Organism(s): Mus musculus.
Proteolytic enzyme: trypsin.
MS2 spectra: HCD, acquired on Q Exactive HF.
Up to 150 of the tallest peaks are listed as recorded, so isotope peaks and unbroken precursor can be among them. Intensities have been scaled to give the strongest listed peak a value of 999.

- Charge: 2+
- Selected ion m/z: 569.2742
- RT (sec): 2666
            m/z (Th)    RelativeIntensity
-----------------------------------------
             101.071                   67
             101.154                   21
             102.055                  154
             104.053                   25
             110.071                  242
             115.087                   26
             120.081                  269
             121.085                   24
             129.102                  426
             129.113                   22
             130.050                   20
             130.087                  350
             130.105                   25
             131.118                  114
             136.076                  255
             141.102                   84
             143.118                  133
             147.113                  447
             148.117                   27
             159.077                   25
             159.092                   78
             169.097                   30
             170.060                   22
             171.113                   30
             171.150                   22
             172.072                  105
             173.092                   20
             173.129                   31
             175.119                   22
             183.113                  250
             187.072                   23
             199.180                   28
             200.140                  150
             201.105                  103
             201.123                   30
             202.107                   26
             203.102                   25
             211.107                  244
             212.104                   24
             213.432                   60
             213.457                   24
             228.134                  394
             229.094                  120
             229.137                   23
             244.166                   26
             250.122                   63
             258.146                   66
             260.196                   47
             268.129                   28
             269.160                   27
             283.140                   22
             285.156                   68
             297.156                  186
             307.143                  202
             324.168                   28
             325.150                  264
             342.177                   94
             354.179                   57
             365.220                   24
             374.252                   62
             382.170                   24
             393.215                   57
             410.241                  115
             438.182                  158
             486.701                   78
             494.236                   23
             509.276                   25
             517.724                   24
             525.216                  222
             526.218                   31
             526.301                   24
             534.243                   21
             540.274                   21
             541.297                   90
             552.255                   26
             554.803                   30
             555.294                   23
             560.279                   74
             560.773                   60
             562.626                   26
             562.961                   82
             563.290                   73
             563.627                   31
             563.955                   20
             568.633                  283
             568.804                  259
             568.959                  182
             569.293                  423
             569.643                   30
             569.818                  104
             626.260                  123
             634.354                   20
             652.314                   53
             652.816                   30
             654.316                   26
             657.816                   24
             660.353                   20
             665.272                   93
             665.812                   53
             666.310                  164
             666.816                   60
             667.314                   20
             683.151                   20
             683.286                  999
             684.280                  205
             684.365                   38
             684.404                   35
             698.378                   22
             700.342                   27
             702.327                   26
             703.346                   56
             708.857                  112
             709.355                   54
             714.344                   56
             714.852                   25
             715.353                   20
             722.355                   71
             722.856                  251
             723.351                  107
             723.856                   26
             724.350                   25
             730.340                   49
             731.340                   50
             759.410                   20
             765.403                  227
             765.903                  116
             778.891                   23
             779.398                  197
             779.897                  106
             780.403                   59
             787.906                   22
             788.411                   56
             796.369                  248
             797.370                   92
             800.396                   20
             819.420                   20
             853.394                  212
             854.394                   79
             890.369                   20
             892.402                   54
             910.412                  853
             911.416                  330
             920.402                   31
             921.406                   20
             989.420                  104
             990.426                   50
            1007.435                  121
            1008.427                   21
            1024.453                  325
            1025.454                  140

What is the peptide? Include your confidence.
LNGGLGTSMGCK
Confidence: 0.99

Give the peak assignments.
{"104.053": "M immonium", "129.102": "y1-H2O+", "130.087": "y1-NH3+", "143.118": "int. GL-CO", "147.113": "y1+", "148.117": "y1+ M+1", "159.077": "int. GT", "171.113": "int. GL", "172.072": "int. NG", "200.140": "a2+", "211.107": "b2-NH3+", "228.134": "b2+", "229.094": "int. NGG", "229.137": "b2+ M+1", "250.122": "y2+", "268.129": "b3-NH3+", "285.156": "b3+", "307.143": "y3+", "324.168": "b4-H2O+", "325.150": "b4-NH3+", "342.177": "b4+", "438.182": "y4+", "525.216": "y5+", "526.218": "y5+ M+1", "626.260": "y6+", "665.272": "y7-H2O+", "683.286": "y7+", "796.369": "y8+", "797.370": "y8+ M+1", "853.394": "y9+", "854.394": "y9+ M+1", "892.402": "y10-H2O+", "910.412": "y10+", "911.416": "y10+ M+1", "1007.435": "y11-NH3+", "1024.453": "y11+", "1025.454": "y11+ M+1"}

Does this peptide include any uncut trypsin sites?
There are none.